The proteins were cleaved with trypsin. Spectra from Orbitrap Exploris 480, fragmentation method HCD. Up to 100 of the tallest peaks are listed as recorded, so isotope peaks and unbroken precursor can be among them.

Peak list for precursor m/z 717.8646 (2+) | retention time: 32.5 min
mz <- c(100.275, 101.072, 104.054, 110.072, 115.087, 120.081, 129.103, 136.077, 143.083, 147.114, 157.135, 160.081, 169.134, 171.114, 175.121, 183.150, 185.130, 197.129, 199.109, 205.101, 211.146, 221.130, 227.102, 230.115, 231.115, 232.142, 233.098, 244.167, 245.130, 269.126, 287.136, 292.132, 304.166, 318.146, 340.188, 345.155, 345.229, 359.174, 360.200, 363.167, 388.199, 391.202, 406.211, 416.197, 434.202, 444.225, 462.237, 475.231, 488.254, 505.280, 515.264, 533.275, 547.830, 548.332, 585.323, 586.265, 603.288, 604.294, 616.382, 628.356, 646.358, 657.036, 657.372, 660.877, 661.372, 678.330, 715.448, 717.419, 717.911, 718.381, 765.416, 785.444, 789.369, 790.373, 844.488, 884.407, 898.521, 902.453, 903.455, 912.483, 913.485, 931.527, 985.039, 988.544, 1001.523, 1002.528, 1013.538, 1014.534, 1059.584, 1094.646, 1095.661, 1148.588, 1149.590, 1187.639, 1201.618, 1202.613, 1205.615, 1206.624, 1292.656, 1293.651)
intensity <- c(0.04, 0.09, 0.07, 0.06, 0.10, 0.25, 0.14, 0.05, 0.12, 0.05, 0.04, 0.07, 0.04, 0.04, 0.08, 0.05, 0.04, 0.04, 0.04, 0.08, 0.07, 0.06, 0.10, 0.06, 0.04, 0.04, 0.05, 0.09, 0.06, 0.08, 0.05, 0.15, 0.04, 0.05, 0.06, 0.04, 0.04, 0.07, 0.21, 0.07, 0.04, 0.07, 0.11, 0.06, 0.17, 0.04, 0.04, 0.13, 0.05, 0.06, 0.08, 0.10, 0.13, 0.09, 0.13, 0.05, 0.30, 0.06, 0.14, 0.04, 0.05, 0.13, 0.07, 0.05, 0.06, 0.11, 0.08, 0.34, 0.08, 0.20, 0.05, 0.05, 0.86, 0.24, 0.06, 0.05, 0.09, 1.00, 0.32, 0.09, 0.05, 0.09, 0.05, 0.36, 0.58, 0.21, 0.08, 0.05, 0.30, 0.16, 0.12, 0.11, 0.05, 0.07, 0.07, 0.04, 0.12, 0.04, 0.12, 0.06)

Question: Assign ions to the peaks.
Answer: 175.121: y(1), 360.200: y(4), 475.231: y(5), 603.288: y(6), 789.369: y(7), 902.453: y(8), 1001.523: y(9), 1148.588: y(10), 1205.615: y(11), 1292.656: y(12), 143.083: b(2), 230.115: b(3), 287.136: b(4), 434.202: b(5), 533.275: b(6), 646.358: b(7), 586.265: y(6)-NH3, 269.126: b(4)-H2O, 416.197: b(5)-H2O, 515.264: b(6)-H2O, 628.356: b(7)-H2O, 115.087: a(2), 406.211: a(5), 505.280: a(6), 292.132: SGF internal, 304.166: GFV internal, 363.167: ASGF internal, 391.202: SGFV internal, 101.072: imm(Q), 120.081: imm(F), 604.294: y(6) 13C, 790.373: y(7) 13C, 903.455: y(8) 13C, 1002.528: y(9) 13C, 1149.590: y(10) 13C, 1206.624: y(11) 13C, 1293.651: y(12) 13C

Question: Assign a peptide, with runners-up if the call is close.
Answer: AASGFVLWQDGGAR [near certain, 99%]

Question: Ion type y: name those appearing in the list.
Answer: y1, y4, y5, y6, y7, y8, y9, y10, y11 and y12.

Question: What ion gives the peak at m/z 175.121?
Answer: m/z 175.121 corresponds to y(1), i.e. the last residue (R), charge 1+.